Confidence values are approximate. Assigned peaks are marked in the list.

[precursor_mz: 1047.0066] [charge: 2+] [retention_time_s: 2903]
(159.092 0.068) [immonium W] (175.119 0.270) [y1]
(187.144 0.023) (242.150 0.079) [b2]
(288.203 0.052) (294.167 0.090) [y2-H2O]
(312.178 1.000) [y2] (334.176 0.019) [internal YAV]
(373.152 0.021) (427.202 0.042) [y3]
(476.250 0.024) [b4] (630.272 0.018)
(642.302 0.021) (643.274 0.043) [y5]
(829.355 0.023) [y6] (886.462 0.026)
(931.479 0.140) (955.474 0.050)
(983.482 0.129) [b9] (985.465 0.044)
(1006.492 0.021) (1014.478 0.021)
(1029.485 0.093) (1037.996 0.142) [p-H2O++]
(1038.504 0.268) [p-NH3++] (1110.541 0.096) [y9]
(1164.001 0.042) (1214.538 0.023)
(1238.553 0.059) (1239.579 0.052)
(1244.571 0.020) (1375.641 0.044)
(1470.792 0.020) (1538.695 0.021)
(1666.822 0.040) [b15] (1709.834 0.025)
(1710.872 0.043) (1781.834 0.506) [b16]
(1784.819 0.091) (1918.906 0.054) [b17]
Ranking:
1) LQYAVSGLEPLAWSEDHR plus a sodium ion in place of a proton (+21.982 Da), site not determined [40%]
2) none of these [60%]

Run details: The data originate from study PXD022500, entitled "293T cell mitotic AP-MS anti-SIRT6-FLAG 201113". The sample derives from Homo sapiens. Experimental condition: strain: HEK293T; material: cells; treatment: paclitaxel (mitotic arrest); time: mitosis; medium: DMEM with 10% fetal bovine serum; extract: anti-FLAG immunoprecipitation, in-gel digest. The peptides result from digestion with trypsin. Acquisition details: instrument Q Exactive HF, fragmentation HCD.